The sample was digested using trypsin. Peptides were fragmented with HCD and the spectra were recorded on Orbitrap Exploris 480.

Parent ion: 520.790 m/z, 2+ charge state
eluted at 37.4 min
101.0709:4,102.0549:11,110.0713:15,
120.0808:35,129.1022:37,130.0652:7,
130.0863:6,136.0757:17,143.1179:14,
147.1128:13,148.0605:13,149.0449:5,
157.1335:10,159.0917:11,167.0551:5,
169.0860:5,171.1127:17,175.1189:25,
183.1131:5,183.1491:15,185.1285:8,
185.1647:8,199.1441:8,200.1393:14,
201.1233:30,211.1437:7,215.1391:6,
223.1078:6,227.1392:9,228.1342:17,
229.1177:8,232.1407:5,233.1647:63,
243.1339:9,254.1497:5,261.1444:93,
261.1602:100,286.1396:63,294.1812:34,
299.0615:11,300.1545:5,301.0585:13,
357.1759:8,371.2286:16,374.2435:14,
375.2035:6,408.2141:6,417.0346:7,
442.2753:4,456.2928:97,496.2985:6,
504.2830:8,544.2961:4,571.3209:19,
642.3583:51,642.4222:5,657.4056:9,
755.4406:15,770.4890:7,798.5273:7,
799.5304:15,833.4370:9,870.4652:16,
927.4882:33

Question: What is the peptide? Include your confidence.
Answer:
1. LGDIADPLAR (99%)

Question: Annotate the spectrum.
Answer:
143.1179: a2
171.1127: b2
175.1189: y1
286.1396: b3
300.1545: internal-DIA
357.1759: internal-GDIA
456.2928: y4
571.3209: y5
642.3583: y6
755.4406: y7
870.4652: y8
927.4882: y9

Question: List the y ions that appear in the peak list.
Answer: y1, y4, y5, y6, y7, y8 and y9.

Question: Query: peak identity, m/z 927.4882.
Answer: The ion observed at m/z 927.4882 is y9. It represents the last 9 residues (GDIADPLAR), charge 1+.

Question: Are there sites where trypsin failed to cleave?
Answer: None.